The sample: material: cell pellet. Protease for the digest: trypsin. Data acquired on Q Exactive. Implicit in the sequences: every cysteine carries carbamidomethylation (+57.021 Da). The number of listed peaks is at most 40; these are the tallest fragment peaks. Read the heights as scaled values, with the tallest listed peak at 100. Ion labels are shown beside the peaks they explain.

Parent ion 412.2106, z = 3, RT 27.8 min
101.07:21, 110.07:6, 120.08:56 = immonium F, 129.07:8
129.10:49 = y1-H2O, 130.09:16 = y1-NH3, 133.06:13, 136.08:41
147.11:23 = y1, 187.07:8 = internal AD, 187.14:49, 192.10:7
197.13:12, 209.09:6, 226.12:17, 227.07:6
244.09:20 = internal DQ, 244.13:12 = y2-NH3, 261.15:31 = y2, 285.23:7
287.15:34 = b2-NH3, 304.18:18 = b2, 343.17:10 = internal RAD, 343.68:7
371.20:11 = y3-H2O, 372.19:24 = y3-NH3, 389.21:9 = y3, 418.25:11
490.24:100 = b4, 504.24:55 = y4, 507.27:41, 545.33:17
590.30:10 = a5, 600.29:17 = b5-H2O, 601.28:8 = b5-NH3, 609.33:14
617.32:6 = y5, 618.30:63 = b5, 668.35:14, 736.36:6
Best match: FRADQIDQNK
Confidence: 0.99
Close rivals: nothing close
PTMs: none
Molecular formula: C52H83N17O18
Calculated mass: 1233.6102 Da
Precursor mass error: -0.2 ppm
Explained intensity: 66%
Cleavages seen: 7 of 9
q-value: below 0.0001
Precursor neutral mass: 1233.610 Da